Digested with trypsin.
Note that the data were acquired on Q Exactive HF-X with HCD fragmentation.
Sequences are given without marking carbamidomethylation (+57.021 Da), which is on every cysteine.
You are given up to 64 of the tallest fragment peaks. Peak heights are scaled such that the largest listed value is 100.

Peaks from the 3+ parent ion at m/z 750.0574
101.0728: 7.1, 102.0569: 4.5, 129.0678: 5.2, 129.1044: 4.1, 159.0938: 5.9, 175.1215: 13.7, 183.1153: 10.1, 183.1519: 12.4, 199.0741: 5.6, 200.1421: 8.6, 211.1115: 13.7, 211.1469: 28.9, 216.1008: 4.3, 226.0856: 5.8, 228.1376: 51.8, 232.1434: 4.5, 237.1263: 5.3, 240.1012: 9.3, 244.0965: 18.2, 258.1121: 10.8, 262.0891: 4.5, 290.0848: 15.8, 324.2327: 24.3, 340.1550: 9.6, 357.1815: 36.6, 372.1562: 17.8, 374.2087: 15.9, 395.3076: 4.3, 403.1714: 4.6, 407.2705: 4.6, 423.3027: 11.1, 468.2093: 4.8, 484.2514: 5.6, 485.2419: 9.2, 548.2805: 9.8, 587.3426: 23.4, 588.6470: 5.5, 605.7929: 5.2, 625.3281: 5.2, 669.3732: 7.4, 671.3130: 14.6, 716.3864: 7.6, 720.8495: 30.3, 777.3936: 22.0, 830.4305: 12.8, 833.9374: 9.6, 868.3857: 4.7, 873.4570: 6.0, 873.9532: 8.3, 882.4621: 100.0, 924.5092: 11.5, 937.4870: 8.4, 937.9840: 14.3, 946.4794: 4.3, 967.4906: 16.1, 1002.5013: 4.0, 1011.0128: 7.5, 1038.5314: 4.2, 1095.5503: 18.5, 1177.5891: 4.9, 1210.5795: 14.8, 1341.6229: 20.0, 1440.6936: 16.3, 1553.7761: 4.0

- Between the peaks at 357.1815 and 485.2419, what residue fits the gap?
  The step is 128.0604; glutamine (Q) has residue mass 128.0586 and matches it.

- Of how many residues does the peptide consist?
  Residue count: 20.

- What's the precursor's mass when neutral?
  2247.150 Da [(m/z − 1.00728) × 3].

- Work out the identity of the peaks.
  175.12	y1
587.34	y5
716.39	y6
830.43	y7
967.49	y8
484.25	y8(2+)
1038.53	y9
1095.55	y10
548.28	y10(2+)
1210.58	y11
605.79	y11(2+)
1341.62	y12
671.31	y12(2+)
1440.69	y13
720.85	y13(2+)
1553.78	y14
777.39	y14(2+)
833.94	y15(2+)
882.46	y16(2+)
1011.01	y18(2+)
228.14	b2
357.18	b3
485.24	b4
873.46	y16-H2O(2+)
873.95	y16-NH3(2+)
937.49	y17-H2O(2+)
937.98	y17-NH3(2+)
1002.50	y18-NH3(2+)
211.11	b2-NH3
340.16	b3-NH3
200.14	a2
129.07	int GA
183.15	int PL-CO
211.15	int PL
216.10	int NE-CO
226.09	int NE-H2O
240.10	int EQ-H2O
244.10	int NE
258.11	int EQ
324.23	int PLI
372.16	int NEQ
403.17	int VMDG
423.30	int PLIV
669.37	int PLIVMD
101.07	immonium Q
102.06	immonium E

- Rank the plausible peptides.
  INEQPLIVMDGAHNEPAMIR - 0.99

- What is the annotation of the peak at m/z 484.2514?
  The signal at m/z 484.2514 is annotated y8(2+): the last 8 residues (HNEPAMIR), charge 2+.

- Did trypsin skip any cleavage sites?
  None present.

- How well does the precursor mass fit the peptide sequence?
  Referenced to the computed m/z of 750.0453, the error is +16.2 ppm.

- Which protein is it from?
  Dihydrofolate synthase/folylpolyglutamate synthase (CKN69_11890, A0A7Z8CY65, Carnobacterium divergens), residues 306 to 325.